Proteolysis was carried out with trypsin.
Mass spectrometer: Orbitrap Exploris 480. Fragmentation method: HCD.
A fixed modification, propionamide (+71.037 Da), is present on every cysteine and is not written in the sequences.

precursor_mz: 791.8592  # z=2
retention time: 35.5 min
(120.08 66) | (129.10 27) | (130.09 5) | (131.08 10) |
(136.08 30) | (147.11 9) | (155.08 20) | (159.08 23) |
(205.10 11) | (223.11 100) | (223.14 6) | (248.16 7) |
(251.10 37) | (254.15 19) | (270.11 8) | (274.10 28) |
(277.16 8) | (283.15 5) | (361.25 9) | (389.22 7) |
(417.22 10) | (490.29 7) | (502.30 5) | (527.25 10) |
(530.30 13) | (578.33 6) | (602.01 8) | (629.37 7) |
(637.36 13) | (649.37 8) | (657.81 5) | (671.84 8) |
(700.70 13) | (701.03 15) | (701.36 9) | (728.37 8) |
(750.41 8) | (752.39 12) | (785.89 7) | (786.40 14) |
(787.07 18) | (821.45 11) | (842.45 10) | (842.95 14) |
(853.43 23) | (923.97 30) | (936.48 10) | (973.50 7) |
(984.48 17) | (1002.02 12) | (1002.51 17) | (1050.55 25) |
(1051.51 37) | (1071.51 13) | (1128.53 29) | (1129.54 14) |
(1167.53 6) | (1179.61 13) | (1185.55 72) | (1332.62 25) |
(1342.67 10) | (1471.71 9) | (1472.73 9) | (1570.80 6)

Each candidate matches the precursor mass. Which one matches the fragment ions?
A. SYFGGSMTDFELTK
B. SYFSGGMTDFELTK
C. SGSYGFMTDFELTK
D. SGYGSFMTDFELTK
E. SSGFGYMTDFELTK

Choice A, SYFGGSMTDFELTK. Matching b and y ions: 13 for A, 11 for B, 8 for C, 8 for D and 8 for E.

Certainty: 99%
Interpreted peaks:
* 147.11 = y1
* 248.16 = y2
* 361.25 = y3
* 490.29 = y4
* 637.36 = y5
* 752.39 = y6
* 853.43 = y7
* 984.48 = y8
* 1071.51 = y9
* 1128.53 = y10
* 1185.55 = y11
* 1332.62 = y12
* 251.10 = b2
* 129.10 = y1-18
* 130.09 = y1-17
* 527.25 = y9-18(2+)
* 657.81 = y12-18(2+)
* 223.11 = a2
* 205.10 = FG internal
* 120.08 = F immonium
* 136.08 = Y immonium